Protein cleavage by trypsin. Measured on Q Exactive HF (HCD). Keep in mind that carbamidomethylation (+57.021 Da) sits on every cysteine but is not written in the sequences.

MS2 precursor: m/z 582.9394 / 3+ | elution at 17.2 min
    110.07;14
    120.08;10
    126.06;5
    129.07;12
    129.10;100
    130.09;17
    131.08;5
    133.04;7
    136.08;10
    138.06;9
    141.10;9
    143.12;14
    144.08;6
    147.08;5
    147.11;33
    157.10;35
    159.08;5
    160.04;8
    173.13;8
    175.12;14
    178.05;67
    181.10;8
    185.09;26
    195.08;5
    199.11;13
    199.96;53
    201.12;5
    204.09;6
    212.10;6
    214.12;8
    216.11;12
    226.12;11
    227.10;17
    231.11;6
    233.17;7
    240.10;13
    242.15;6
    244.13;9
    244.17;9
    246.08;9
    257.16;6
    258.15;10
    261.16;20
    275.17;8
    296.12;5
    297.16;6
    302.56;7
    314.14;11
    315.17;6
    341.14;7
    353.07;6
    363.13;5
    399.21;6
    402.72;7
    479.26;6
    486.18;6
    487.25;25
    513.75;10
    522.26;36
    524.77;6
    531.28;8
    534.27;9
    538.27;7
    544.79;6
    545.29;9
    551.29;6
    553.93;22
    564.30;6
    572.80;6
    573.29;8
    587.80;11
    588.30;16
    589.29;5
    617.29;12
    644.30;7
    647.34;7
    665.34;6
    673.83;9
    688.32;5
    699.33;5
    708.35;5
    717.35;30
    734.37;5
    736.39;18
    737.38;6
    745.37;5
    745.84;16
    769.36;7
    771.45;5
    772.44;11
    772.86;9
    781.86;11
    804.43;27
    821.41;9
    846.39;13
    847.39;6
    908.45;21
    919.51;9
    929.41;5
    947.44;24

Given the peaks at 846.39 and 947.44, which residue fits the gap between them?
It works out to 101.05, which fits threonine (T) (residue mass 101.05).

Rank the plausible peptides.
SPESGDVKTEETPENK
Confidence: confident, 99%
Other possibilities: nothing close

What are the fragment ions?
y1-H2O	129.10
y1-NH3	130.09
y2++	131.08
y1	147.11
a2	157.10
b2	185.09
y4++	244.13
y2	261.16
b3-H2O	296.12
b3	314.14
int(PEN)	341.14
int(PESGD)	486.18
y4	487.25
y9++	538.27
y15+++	553.93
y10++	587.80
y5	588.30
y12++	673.83
y6-H2O	699.33
y13-H2O++	708.35
y6	717.35
y14-H2O++	772.86
y14++	781.86
y7	846.39
y8	947.44